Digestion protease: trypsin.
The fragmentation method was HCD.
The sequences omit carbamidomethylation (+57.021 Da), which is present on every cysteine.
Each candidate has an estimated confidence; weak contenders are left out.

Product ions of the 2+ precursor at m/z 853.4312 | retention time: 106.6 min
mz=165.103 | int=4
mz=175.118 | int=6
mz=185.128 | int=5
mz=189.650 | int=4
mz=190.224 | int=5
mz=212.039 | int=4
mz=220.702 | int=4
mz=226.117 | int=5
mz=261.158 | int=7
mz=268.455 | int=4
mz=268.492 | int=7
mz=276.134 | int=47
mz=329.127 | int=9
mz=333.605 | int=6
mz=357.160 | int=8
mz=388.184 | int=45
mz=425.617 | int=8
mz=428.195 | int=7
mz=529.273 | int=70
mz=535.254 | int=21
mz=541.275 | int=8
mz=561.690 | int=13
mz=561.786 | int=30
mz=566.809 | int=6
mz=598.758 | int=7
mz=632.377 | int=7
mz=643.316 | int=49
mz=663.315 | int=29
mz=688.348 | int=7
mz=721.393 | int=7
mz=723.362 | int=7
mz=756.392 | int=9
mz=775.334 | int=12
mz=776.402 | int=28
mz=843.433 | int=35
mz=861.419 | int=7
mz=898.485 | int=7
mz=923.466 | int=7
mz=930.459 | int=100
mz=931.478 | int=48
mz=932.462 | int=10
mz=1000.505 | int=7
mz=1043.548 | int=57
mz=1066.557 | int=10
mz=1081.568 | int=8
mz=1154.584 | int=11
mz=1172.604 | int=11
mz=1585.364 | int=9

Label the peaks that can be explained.
175.118 y1, 529.273 y4, 643.316 y5, 756.392 y6, 843.433 y7, 930.459 y8, 1043.548 y9, 388.184 b3, 535.254 b4, 663.315 b5, 776.402 b6, 1154.584 y10-NH3, 932.462 b8-H2O, 226.117 internal-PQ, 261.158 internal-IF, 276.134 internal-FQ

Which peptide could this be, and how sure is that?
[Gln->pyro-Glu]-QYIFQLSSLNPQER (0.99)